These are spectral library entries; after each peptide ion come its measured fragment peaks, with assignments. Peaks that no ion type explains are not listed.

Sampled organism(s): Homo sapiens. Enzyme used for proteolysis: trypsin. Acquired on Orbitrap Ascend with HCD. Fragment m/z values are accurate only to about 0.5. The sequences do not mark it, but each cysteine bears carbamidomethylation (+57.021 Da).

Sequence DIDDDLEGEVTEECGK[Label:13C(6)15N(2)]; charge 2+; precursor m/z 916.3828
[155.08,62] <y1>
[201.08,811] <a2>
[212.11,85] <y2>
[229.07,229] <b2>
[344.15,142] <b3>
[372.19,421] <y3>
[431.24,75] <a4>
[441.10,98] <b4-18>
[459.18,226] <b4>
[483.25,155] <y4-18>
[501.20,385] <y4>
[556.29,164] <b5-18>
[574.22,280] <b5>
[612.30,87] <y5-18>
[630.33,287] <y5>
[659.37,98] <a6>
[687.31,145] <b6>
[713.42,63] <y6-18>
[731.31,452] <y6>
[816.41,62] <b7>
[830.38,297] <y7>
[855.48,59] <b8-18>
[873.36,120] <b8>
[907.60,61] <prec-18^2+>
[959.43,125] <y8>
[998.45,78] <y9-18>
[1016.51,999] <y9>
[1127.47,127] <y10-18>
[1145.51,520] <y10>
[1258.52,224] <y11>
[1373.64,192] <y12>
[1488.54,98] <y13>
[1603.59,170] <y14>
Estimated probability: 0.99